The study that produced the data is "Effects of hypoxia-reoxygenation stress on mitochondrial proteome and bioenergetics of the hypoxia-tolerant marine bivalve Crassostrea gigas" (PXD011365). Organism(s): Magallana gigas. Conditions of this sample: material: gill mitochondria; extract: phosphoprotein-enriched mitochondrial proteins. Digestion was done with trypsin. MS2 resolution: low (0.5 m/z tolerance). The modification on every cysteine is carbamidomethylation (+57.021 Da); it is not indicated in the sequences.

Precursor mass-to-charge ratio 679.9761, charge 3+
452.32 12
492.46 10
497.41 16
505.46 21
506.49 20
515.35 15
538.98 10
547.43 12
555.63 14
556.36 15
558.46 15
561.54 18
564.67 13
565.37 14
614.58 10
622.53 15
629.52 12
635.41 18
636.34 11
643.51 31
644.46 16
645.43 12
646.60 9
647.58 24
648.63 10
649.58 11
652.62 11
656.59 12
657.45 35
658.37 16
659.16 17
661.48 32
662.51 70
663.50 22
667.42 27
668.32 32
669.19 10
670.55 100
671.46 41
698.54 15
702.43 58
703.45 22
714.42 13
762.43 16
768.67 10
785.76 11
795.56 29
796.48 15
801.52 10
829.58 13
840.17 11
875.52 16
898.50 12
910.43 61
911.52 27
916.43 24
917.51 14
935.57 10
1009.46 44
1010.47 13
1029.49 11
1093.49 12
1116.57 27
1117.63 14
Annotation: 452.32 y3; 565.37 y4; 910.43 y7; 1009.46 y8; 505.46 y8++; 698.54 y12++; 762.43 y13++; 714.42 b6; 916.43 b8; 1029.49 b9; 622.53 b11++; 515.35 b4 or b9++; 911.52 y7 isotope; 917.51 b8 isotope; 1010.47 y8 isotope
Interpretation: ERDNQAN(deam)SIVDDDINYR
Estimated probability: 70%
Alternatives: ERDN(deam)QANSIVDDDINYR [15%]; ERDNQ(deam)ANSIVDDDINYR [5%]
Observed mass: 2036.906 Da